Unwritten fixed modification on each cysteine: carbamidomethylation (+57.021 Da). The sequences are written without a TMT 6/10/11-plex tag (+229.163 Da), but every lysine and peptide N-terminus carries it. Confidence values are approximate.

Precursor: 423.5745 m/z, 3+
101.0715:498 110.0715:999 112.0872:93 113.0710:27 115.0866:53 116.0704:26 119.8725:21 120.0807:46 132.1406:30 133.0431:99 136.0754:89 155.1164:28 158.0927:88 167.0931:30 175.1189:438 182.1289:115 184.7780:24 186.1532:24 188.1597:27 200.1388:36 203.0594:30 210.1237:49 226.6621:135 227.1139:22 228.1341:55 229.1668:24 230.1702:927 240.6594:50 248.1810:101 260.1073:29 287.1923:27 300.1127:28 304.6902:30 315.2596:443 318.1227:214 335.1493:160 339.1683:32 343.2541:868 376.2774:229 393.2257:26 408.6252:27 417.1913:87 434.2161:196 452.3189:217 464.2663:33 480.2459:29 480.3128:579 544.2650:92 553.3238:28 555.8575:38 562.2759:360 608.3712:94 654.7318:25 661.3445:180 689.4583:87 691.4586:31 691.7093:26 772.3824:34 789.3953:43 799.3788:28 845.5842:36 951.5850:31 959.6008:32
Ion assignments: 175.1189 (y1); 335.1493 (y2); 434.2161 (y3); 562.2759 (y4); 661.3445 (y5); 789.3953 (y6); 343.2541 (b1); 480.3128 (b2); 240.6594 (b2²⁺); 608.3712 (b3); 304.6902 (b3²⁺); 158.0927 (y1-NH3); 318.1227 (y2-NH3); 417.1913 (y3-NH3); 544.2650 (y4-H2O); 772.3824 (y6-NH3); 315.2596 (a1); 452.3189 (a2); 200.1388 (QV-CO internal); 228.1341 (QV internal); 260.1073 (VC internal); 101.0715 (Imm-Q); 110.0715 (Imm-H); 112.0872 (Imm-R-NH3); 133.0431 (Imm-C(cam)); 230.1702 (intact tag)
Interpretation: IHQVQVCR, probability 0.99
Formula: C51[13C]4H94N17[15N]O14S | Theoretical neutral mass: 1267.7022 Da | Matched intensity: 80% | Bond coverage: 7 of 7 | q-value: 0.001 | Taxon: Homo sapiens | Neutral mass: 1267.702 Da | Residues whose order the peaks leave open: none

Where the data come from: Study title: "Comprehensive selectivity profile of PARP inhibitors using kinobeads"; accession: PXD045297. Taxonomy: Homo sapiens. Recorded for this sample: material: lysate mix of HEK293, K-562, HepG2 cells and placenta; method: kinobeads pull-down, TMT labelled. Digestion of the proteins employed trypsin.